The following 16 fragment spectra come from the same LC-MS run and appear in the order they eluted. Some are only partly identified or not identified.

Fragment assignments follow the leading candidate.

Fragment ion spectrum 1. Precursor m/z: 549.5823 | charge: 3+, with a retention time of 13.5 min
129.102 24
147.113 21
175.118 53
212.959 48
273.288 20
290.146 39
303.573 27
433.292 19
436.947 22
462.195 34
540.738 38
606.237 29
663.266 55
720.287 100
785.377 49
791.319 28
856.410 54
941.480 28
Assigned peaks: [(175.118, "y_1 +R"), (290.146, "y_2 +D"), (462.195, "y_4 +GD"), (606.237, "y_6 +GS"), (663.266, "y_7 +G"), (720.287, "y_8 +G"), (791.319, "y_9 +A"), (785.377, "b_7"), (856.410, "b_8 +A")]
Assignment: LAERDEAAAGGGSGDDR [99%]
Elemental formula: C63H103N23O29 | Theoretical neutral mass: 1645.7292 Da | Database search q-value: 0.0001

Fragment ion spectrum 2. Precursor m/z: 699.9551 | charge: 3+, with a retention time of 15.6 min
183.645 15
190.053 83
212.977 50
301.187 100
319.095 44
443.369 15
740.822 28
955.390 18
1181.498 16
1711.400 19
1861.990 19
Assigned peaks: [(301.187, "y_3 +PGK"), (740.822, "y_16^2"), (190.053, "b_1 +[Acetyl]-M[Oxidation]"), (319.095, "b_2 +E")]
Assignment: [Acetyl]-M[Oxidation]EANGGPGGSGGANDSQHDPGK [60%]

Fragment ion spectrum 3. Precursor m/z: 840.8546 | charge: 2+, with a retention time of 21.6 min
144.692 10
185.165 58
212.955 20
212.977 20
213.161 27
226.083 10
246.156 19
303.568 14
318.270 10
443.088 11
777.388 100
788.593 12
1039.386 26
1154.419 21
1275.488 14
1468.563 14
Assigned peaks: [(246.156, "y_2 +AR"), (1039.386, "y_9"), (1154.419, "y_10 +D"), (1468.563, "y_13 +ENA"), (213.161, "b_2 +VI"), (185.165, "a_2")]
Assignment: VIENADGSEEEM[Oxidation]DAR [90%]
Elemental formula: C65H105N19O31S | Theoretical neutral mass: 1679.6945 Da | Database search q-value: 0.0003

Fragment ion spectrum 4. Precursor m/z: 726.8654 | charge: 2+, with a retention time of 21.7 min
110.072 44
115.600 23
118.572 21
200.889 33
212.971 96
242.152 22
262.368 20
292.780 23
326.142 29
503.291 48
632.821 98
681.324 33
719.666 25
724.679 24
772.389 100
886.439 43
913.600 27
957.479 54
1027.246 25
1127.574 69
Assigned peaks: [(503.291, "y_4"), (772.389, "y_7 +PGD"), (886.439, "y_8 +N"), (681.324, "b_7"), (110.072, "H immonium")]
Assignment: ASHGLTNPGDSQLR [60%]

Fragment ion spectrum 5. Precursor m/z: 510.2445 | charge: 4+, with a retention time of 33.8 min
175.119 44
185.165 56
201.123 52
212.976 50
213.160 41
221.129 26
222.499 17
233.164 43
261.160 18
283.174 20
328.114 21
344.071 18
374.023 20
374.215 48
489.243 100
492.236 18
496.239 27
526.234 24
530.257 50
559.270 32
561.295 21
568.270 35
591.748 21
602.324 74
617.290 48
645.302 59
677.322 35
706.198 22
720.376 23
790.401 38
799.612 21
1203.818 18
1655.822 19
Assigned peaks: [(175.119, "y_1 +R"), (374.215, "y_3 +QA"), (489.243, "y_4 +D"), (602.324, "y_5 +L"), (496.239, "b_9^2"), (568.270, "b_11^2 +GS"), (645.302, "b_13^2 +PG"), (559.270, "b_11-18^2")]
Assignment: GFHQLHGVDGSPGM[Oxidation]LDQAR [90%]
Elemental formula: C86H132N28O28S | Theoretical neutral mass: 2036.9487 Da | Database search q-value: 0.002

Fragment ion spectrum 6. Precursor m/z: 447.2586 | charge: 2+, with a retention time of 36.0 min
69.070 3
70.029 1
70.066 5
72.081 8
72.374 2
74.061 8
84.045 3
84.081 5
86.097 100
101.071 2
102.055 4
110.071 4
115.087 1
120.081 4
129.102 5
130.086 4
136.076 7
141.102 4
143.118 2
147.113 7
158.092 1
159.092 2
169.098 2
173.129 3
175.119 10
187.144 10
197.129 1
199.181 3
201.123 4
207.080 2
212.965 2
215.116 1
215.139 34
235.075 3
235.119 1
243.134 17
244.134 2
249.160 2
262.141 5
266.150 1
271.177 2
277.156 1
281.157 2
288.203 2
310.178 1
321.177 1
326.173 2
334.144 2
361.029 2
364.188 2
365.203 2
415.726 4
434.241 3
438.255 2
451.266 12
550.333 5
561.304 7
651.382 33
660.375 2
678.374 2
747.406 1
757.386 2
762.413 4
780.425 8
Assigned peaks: [(175.119, "y_1 +R"), (288.203, "y_2 +I"), (451.266, "y_3 +Y"), (550.333, "y_4 +V"), (651.382, "y_5 +T"), (780.425, "y_6 +E"), (243.134, "b_2 +IE"), (158.092, "y_1-17"), (271.177, "y_2-17"), (434.241, "y_3-17"), (762.413, "y_6-18"), (326.173, "b_3-18"), (215.139, "a_2"), (438.255, "prec-18^2"), (173.129, "int(TV-28)"), (201.123, "int(TV)"), (249.160, "int(YI-28)"), (277.156, "int(YI)"), (364.188, "int(TVY)"), (72.081, "V immonium"), (74.061, "T immonium"), (84.045, "E-18 immonium"), (86.097, "L/I immonium"), (102.055, "E immonium"), (136.076, "Y immonium")]
Assignment: IETVYIR [99%]
Elemental formula: C41H68N10O12 | Theoretical neutral mass: 892.5018 Da | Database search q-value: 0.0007

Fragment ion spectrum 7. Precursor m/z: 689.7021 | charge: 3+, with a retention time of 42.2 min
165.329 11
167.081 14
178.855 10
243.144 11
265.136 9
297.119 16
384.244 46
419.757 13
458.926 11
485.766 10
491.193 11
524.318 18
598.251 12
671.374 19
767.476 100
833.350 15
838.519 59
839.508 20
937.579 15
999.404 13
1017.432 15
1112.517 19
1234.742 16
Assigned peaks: [(767.476, "y_7"), (384.244, "y_7^2"), (838.519, "y_8 +A"), (419.757, "y_8^2"), (937.579, "y_9 +V"), (1234.742, "y_12 +PSL"), (833.350, "b_8"), (1017.432, "b_10 +PS"), (297.119, "b_3-17"), (598.251, "b_6-17"), (999.404, "b_10-18"), (1112.517, "b_11-18"), (243.144, "int(NK)"), (524.318, "int(PALNK)")]
Assignment: QGQETAM[Oxidation]APSLVAPALNKPK [90%]
Elemental formula: C89H151N25O29S | Theoretical neutral mass: 2066.0830 Da | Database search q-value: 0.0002

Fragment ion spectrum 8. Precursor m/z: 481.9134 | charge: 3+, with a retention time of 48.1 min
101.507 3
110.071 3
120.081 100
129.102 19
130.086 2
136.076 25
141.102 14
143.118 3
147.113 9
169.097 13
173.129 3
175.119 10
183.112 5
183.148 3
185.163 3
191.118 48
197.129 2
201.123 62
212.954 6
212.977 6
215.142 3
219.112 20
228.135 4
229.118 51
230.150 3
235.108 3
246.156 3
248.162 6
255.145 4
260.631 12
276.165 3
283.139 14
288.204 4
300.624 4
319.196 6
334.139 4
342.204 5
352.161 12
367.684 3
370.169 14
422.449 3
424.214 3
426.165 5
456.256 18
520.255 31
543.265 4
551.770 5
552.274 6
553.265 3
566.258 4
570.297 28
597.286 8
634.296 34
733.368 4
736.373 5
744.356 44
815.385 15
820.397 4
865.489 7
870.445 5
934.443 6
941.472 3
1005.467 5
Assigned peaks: [(175.119, "y_1 +R"), (276.165, "y_2 +T"), (520.255, "y_4 +PM[Oxidation]"), (260.631, "y_4^2"), (634.296, "y_5 +N"), (733.368, "y_6 +V"), (820.397, "y_7 +S"), (934.443, "y_8 +N"), (1005.467, "y_9 +A"), (551.770, "y_10^2 +P"), (229.118, "b_2 +DL"), (342.204, "b_3 +L"), (456.256, "y_4-64"), (570.297, "y_5-64"), (870.445, "y_8-64"), (201.123, "a_2"), (283.139, "int(PAN)"), (370.169, "int(PANS)"), (552.274, "y_10^2 isotope")]
Assignment: DLLPANSVNPM[Oxidation]TR [99%]
Elemental formula: C60H102N18O21S | Theoretical neutral mass: 1442.7188 Da | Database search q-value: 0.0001

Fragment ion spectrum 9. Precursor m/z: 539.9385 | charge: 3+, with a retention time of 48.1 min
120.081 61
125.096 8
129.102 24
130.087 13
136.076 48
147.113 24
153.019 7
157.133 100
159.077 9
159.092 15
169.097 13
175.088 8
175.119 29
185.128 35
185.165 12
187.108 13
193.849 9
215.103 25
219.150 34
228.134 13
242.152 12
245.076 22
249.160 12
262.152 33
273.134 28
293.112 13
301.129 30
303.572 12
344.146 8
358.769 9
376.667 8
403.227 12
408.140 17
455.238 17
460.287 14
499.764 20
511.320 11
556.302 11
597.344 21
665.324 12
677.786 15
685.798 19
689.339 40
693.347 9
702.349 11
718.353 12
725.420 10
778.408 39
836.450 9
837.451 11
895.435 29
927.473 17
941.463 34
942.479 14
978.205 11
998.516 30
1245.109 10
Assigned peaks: [(175.119, "y_1 +R"), (460.287, "y_4 +TAL"), (597.344, "y_5 +H"), (725.420, "y_6 +Q"), (998.516, "y_8 +SW"), (499.764, "y_8^2"), (556.302, "y_9^2 +L"), (702.349, "y_11^2 +EY"), (215.103, "b_2 +VD"), (344.146, "b_3 +E"), (693.347, "y_11-18^2"), (187.108, "a_2"), (408.140, "int(DEY)"), (136.076, "Y immonium"), (159.092, "W immonium")]
Assignment: VDEYLSWQHTALR [99%]
Elemental formula: C73H108N20O22 | Theoretical neutral mass: 1616.7947 Da | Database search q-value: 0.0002

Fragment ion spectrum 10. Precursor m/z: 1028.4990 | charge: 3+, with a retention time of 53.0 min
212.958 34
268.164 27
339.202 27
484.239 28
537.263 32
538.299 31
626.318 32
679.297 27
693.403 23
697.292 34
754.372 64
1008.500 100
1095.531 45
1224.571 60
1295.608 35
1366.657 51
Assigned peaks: [(1008.500, "y_9"), (1095.531, "y_10 +S"), (1224.571, "y_11 +E"), (1295.608, "y_12 +A"), (1366.657, "y_13 +A"), (484.239, "b_5"), (626.318, "b_7 +AA"), (754.372, "b_8 +Q"), (537.263, "b_6-18"), (268.164, "int(PVA)"), (339.202, "int(PVAA)"), (538.299, "int(PVAAAQ)")]
Assignment: SEPVAAAQPAGSPGETPAVAAESPELANYSSK [90%]
Elemental formula: C132H207N35O50 | Theoretical neutral mass: 3082.4731 Da | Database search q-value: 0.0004

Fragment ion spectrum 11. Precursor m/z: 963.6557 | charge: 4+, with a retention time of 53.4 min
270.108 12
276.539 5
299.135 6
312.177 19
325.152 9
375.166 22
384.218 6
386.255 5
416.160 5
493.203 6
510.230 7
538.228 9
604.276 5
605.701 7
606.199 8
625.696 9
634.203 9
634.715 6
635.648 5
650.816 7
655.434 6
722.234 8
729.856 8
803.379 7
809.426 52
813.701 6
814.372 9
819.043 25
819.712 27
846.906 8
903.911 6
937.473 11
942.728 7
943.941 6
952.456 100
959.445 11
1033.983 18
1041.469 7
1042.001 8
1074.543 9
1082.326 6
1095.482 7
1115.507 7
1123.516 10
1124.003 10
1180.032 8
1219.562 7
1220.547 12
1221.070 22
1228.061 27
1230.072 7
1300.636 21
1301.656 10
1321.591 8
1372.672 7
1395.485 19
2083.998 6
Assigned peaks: [(312.177, "y_2 +HR"), (809.426, "y_7"), (937.473, "y_8 +Q"), (1074.543, "y_9 +H"), (1300.636, "y_11 +PE"), (650.816, "y_11^2"), (729.856, "y_13^2 +SA"), (803.379, "y_14^2 +F"), (846.906, "y_15^2 +S"), (952.456, "y_17^2 +PN"), (1033.983, "y_18^2 +Y"), (1115.507, "y_19^2 +Y"), (1221.070, "y_21^2 +PN"), (814.372, "y_21^3"), (270.108, "b_3 +DGP"), (722.234, "b_6 +MC[Propionamide]M[Oxidation]"), (943.941, "y_17-17^2"), (299.135, "int(PNS)"), (375.166, "int(PNY)"), (538.228, "int(PNYY)")]
Assignment: DGPMC[Propionamide]M[Oxidation]M[Oxidation]DNQGGAPNYYPNSFSAPEHQPSALEHR [45%]; or DGPM[Oxidation]C[Propionamide]MM[Oxidation]DNQGGAPNYYPNSFSAPEHQPSALEHR [35%]; or DGPM[Oxidation]C[Propionamide]M[Oxidation]MDNQGGAPNYYPNSFSAPEHQPSALEHR [10%]
Too few site-determining ions to place the modification firmly.

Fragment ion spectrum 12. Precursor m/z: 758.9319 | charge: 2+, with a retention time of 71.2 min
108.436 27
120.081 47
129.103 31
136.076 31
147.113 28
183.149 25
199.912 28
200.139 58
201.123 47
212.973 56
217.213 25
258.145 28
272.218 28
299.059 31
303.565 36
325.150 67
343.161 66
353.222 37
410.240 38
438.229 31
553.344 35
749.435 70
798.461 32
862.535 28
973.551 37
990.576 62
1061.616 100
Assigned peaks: [(147.113, "y_1 +K"), (749.435, "y_7"), (862.535, "y_8 +L"), (990.576, "y_9 +Q"), (1061.616, "y_10 +A"), (343.161, "b_3 +EVN"), (129.103, "y_1-18"), (973.551, "y_9-17"), (325.150, "b_3-18"), (438.229, "b_4-18"), (201.123, "a_2")]
Assignment: EVNLAQLTSVTLTK [90%]
Elemental formula: C66H117N17O23 | Theoretical neutral mass: 1515.8508 Da | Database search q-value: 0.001

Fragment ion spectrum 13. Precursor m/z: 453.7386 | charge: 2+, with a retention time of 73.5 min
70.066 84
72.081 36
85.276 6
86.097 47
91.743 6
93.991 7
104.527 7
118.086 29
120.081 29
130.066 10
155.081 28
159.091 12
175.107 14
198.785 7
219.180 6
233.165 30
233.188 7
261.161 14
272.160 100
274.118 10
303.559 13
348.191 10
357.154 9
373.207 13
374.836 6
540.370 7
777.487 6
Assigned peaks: [(118.086, "y_1 +V"), (175.107, "y_2 +G"), (272.160, "y_3 +P"), (373.207, "y_4 +T"), (261.161, "b_2 +FL"), (348.191, "b_3 +S"), (233.165, "a_2"), (155.081, "int(PG)"), (274.118, "int(SW)"), (70.066, "P immonium"), (72.081, "V immonium"), (86.097, "L/I immonium"), (120.081, "F immonium"), (159.091, "W immonium")]
Assignment: FLSWTPGV [99%]
Elemental formula: C45H63N9O11 | Theoretical neutral mass: 905.4647 Da | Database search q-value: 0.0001

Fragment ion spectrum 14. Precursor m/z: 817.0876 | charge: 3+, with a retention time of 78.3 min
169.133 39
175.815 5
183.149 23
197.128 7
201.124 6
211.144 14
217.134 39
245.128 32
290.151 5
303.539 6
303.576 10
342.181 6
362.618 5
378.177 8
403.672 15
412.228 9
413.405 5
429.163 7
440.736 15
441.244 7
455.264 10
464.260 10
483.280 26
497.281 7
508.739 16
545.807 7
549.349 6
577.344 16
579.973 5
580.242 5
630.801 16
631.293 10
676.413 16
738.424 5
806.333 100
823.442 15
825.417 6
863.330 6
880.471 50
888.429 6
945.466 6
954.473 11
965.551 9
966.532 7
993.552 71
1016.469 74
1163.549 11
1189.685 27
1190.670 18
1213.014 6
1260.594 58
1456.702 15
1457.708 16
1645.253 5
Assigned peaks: [(378.177, "y_3 +GC[Propionamide]K"), (580.242, "y_5 +SD"), (806.333, "y_7 +PE"), (403.672, "y_7^2"), (1016.469, "y_9 +PI"), (508.739, "y_9^2"), (1163.549, "y_10 +F"), (1260.594, "y_11 +P"), (630.801, "y_11^2"), (1456.702, "y_13 +PV"), (464.260, "b_5"), (577.344, "b_6 +I"), (676.413, "b_7 +V"), (823.442, "b_8 +M[Oxidation]"), (412.228, "b_8^2"), (880.471, "b_9 +G"), (440.736, "b_9^2"), (993.552, "b_10 +I"), (497.281, "b_10^2"), (545.807, "b_11^2 +P"), (1189.685, "b_12 +V"), (549.349, "a_6"), (169.133, "int(PV-28)"), (183.149, "int(IP-28)"), (197.128, "int(PV)"), (211.144, "int(IP)"), (217.134, "int(PF-28)"), (245.128, "int(PF)"), (342.181, "int(PFP)"), (429.163, "int(PESD)"), (455.264, "int(PFPI)"), (1457.708, "y_13 isotope")]
Assignment: AVVHGIVM[Oxidation]GIPVPFPIPESDGC[Propionamide]K [90%]
Elemental formula: C111H177N27O31S2 | Theoretical neutral mass: 2448.2545 Da | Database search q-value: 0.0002

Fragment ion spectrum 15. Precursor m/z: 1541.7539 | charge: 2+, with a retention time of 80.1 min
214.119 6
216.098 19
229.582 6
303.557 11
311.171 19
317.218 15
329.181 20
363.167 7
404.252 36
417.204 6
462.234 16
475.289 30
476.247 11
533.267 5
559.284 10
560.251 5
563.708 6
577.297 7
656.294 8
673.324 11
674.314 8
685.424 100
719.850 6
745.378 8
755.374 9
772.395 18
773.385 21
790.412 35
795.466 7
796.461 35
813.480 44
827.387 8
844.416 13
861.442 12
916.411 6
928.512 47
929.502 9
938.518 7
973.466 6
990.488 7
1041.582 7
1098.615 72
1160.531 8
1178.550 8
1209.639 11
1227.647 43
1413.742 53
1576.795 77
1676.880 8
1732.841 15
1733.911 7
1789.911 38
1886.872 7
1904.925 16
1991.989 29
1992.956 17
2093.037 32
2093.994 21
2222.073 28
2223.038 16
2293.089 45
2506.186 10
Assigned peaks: [(317.218, "y_3 +GIK"), (404.252, "y_4 +S"), (475.289, "y_5 +A"), (685.424, "y_7 +PL"), (813.480, "y_8 +Q"), (928.512, "y_9 +D"), (1041.582, "y_10 +I"), (1098.615, "y_11 +G"), (1227.647, "y_12 +E"), (1413.742, "y_13 +W"), (1576.795, "y_14 +Y"), (1789.911, "y_17 +GGV"), (1904.925, "y_18 +D"), (1991.989, "y_19 +S"), (2093.037, "y_20 +T"), (2222.073, "y_21 +E"), (2293.089, "y_22 +A"), (2506.186, "y_24 +NV"), (216.098, "b_2 +NT"), (329.181, "b_3 +I"), (476.247, "b_4 +F"), (577.297, "b_5 +T"), (790.412, "b_7 +NV"), (861.442, "b_8 +A"), (990.488, "b_9 +E"), (1178.550, "b_11 +TS"), (795.466, "y_8-18"), (796.461, "y_8-17"), (1209.639, "y_12-18"), (311.171, "b_3-18"), (559.284, "b_5-18"), (673.324, "b_6-18"), (674.314, "b_6-17"), (772.395, "b_7-18"), (773.385, "b_7-17"), (844.416, "b_8-17"), (973.466, "b_9-17"), (214.119, "int(NV)"), (363.167, "int(FTN)"), (462.234, "int(FTNV)")]
Assignment: NTIFTNVAETSDGGVYWEGIDQPLASGIK [99%]
Elemental formula: C137H208N34O47 | Theoretical neutral mass: 3081.4931 Da | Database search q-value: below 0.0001

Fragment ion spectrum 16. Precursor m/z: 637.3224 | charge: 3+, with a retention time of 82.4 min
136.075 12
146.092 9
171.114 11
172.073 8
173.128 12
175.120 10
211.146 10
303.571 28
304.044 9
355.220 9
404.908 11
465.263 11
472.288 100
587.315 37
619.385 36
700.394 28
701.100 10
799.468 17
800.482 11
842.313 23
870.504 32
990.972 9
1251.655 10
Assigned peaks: [(175.120, "y_1 +R"), (472.288, "y_4 +PVT"), (587.315, "y_5 +D"), (700.394, "y_6 +I"), (799.468, "y_7 +V"), (870.504, "y_8 +A"), (842.313, "b_7"), (171.114, "int(VA)"), (136.075, "Y immonium")]
Assignment: EGETYFDVVAVIDPVTR [90%]
Elemental formula: C86H132N20O29 | Theoretical neutral mass: 1908.9469 Da | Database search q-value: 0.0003

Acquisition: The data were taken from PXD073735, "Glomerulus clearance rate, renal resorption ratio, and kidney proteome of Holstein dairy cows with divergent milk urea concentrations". Sample origin: Bos taurus. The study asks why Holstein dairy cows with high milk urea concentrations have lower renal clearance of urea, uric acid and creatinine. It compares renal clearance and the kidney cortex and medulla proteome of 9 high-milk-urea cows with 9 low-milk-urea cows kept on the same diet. Kidney cortex and medulla powder was lysed, separated by SDS-PAGE, and each lane cut into 10 slices for in-gel trypsin digestion. Peptides were run on EASY-nLC 1200 C18 nanoLC with a Q Exactive HF Orbitrap; slice data merged per animal. The sample: strain: German Holstein; material: kidney cortex and medulla; medium: total mixed ration, 15% crude protein. Enzyme used for proteolysis: trypsin. Spectra were acquired on Q Exactive HF.